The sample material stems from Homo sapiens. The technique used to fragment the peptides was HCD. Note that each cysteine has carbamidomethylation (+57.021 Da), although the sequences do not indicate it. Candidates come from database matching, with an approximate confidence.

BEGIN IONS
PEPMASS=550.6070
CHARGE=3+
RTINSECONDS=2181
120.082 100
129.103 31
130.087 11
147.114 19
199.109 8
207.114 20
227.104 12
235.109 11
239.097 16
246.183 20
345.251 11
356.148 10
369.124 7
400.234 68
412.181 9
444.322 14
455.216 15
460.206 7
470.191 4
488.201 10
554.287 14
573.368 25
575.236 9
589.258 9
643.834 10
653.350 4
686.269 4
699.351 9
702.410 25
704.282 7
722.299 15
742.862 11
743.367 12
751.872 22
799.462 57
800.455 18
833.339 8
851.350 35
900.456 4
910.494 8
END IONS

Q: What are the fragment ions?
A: y_1 = 147.114 | y_2 = 246.183 | y_3 = 345.251 | y_4 = 444.322 | y_5 = 573.368 | y_6 = 702.410 | y_7 = 799.462 | y_7²⁺ = 400.234 | y_11²⁺ = 643.834 | y_13²⁺ = 751.872 | b_2 = 235.109 | b_6 = 722.299 | b_7 = 851.350 | y_1-H2O = 129.103 | y_1-NH3 = 130.087 | y_8-H2O = 910.494 | y_12-H2O²⁺ = 699.351 | y_13-H2O²⁺ = 742.862 | b_7-H2O = 833.339 | a_2 = 207.114 | internal-EP-CO = 199.109 | internal-EP = 227.104 | internal-EPE = 356.148 | internal-PEEV = 455.216 | internal-SEKD = 460.206 | internal-EKDD = 488.201 | internal-PEEVV = 554.287 | imm F = 120.082 | y_13-H2O²⁺+i = 743.367

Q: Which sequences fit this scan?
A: {"FSEKDDEPEEVVVK": "firm, 99%"}

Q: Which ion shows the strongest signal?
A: The signal at m/z 120.082 is annotated imm F: the immonium ion of phenylalanine.

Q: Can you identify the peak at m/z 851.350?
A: The signal at m/z 851.350 is annotated b_7: the first 7 residues (FSEKDDE), charge 1+.